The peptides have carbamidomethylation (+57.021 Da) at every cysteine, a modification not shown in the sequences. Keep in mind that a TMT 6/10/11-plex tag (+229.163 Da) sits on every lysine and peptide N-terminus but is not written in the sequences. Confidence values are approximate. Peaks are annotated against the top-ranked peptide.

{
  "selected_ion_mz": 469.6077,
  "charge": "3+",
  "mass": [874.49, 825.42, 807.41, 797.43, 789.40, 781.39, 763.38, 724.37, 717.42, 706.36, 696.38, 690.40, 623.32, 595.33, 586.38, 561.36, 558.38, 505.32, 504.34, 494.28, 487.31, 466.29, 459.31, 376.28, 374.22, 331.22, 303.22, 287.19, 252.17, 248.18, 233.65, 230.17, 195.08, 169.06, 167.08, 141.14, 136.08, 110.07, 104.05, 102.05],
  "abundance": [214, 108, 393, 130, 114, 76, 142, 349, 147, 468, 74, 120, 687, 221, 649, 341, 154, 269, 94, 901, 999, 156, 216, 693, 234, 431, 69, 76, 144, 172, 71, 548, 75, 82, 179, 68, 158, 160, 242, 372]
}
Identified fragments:
376.28 y1
504.34 y2
561.36 y3
690.40 y4
287.19 b1
374.22 b2
487.31 b3
586.38 b4
717.42 b5
459.31 a3
558.38 a4
102.05 immonium E
104.05 immonium M
230.17 tag ion
Possible peptides:
1. GSLVMEGQK | 99%
Calculated monoisotopic mass: 1405.8005 Da; Cleavages seen: 8 of 8; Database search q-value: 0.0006; Protein match: Alpha-2-macroglobulin-like protein 1 (A2ML1, A8K2U0); Location: 497-505; Neutral mass: 1405.801 Da; Order not shown by the fragments: none

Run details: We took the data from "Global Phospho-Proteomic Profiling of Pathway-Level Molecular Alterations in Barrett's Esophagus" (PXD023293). Sampled organism(s): Homo sapiens. Sample details: material: esophageal biopsy; multiplexed: Barrett's esophagus, paired adjacent normal and non-Barrett's control biopsies. Digestion enzyme: trypsin. Spectrometer: Q Exactive HF-X. Note that fragments of known charge are reported as if singly charged.